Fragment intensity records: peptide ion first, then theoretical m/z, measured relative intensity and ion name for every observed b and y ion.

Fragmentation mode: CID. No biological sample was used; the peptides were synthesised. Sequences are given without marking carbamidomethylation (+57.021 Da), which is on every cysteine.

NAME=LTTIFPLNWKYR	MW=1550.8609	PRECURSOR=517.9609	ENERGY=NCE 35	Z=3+
|mz|int|ion|
|---|---|---|
|175.1190|1|y1|
|215.1390|10|b2|
|316.1867|1|b3|
|326.6819|1|y4^2|
|338.1823|1|y2|
|383.7034|1|y5^2|
|429.2708|3|b4|
|440.2454|1|y6^2|
|466.2773|1|y3|
|488.7718|9|y7^2|
|562.3060|25|y8^2|
|576.3392|1|b5|
|607.8502|1|b10^2|
|618.8480|16|y9^2|
|652.3566|1|y4|
|669.3719|100|y10^2|
|673.3920|1|b6|
|719.8957|5|y11^2|
|766.3995|1|y5|
|786.4760|1|b7|
|900.5189|1|b8|
|976.5363|1|y7|
|1123.6047|1|y8|

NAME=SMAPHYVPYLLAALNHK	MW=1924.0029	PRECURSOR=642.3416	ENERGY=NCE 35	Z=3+
|mz|int|ion|
|---|---|---|
|199.6110|1|y3^2|
|219.0798|8|b2|
|256.1530|1|y4^2|
|284.1717|2|y2|
|290.1169|5|b3|
|291.6715|2|y5^2|
|327.1901|8|y6^2|
|383.7321|20|y7^2|
|387.1697|1|b4|
|393.6838|1|b7^2|
|398.2146|12|y3|
|440.2742|10|y8^2|
|442.2102|7|b8^2|
|511.2987|25|y4|
|521.8058|1|y9^2|
|523.7418|10|b9^2|
|524.2286|10|b5|
|580.2839|38|b10^2|
|582.3358|53|y5|
|619.8664|9|y11^2|
|636.8259|4|b11^2|
|653.3729|59|y6|
|672.3445|22|b12^2|
|687.2919|3|b6|
|701.3981|13|y12^2|
|707.8630|11|b13^2|
|764.4050|4|b14^2|
|766.4570|37|y7|
|769.9276|11|y13^2|
|786.3604|14|b7|
|818.4539|100|y14^2|
|821.4265|3|b15^2|
|853.9725|29|y15^2|
|879.5411|8|y8|
|883.4131|1|b8|
|889.9560|13|b16^2|
|919.4927|1|y16^2|
|1042.6044|2|y9|
|1046.4764|23|b9|
|1139.6571|6|y10|
|1159.5604|26|b10|
|1238.7256|2|y11|
|1272.6445|3|b11|
|1343.6816|1|b12|
|1401.7889|1|y12|
|1414.7188|1|b13|
|1527.8029|1|b14|
|1641.8457|1|b15|

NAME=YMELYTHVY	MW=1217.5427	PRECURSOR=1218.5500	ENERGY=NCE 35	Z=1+
|mz|int|ion|
|---|---|---|
|418.2085|5|y3|
|424.1537|1|b3|
|519.2562|5|y4|
|537.2377|1|b4|
|682.3195|4|y5|
|700.3011|1|b5|
|795.4036|4|y6|
|801.3488|2|b6|
|924.4462|6|y7|
|938.4077|34|b7|
|1037.4761|100|b8|
|1055.4867|1|y8|